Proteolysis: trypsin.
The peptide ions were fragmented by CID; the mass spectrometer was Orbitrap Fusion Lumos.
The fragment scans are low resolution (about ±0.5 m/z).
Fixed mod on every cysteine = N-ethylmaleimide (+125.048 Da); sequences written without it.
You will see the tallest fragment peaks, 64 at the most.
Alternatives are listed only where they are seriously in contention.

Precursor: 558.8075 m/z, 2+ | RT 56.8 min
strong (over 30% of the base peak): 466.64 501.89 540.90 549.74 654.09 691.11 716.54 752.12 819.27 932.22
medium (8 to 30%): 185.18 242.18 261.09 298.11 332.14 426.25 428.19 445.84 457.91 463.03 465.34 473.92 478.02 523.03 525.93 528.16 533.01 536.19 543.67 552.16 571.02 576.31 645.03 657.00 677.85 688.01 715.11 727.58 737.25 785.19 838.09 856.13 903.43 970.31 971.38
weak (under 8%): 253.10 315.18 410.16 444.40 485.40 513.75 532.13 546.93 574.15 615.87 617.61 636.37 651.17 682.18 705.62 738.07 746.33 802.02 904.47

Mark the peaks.
261.09 (y2), 332.14 (y3), 463.03 (y4), 576.31 (y5), 691.11 (y6), 819.27 (y7), 410.16 (y7^2), 932.22 (y8), 466.64 (y8^2), 185.18 (b2), 298.11 (b3), 426.25 (b4), 540.90 (b5), 654.09 (b6), 785.19 (b7), 856.13 (b8), 970.31 (b9), 636.37 (b6-H2O), 523.03 (b5-H2O or y9^2), 549.74 (p-H2O^2), 971.38 (b9 isotope)

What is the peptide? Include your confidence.
ALIQDIMANK, 99%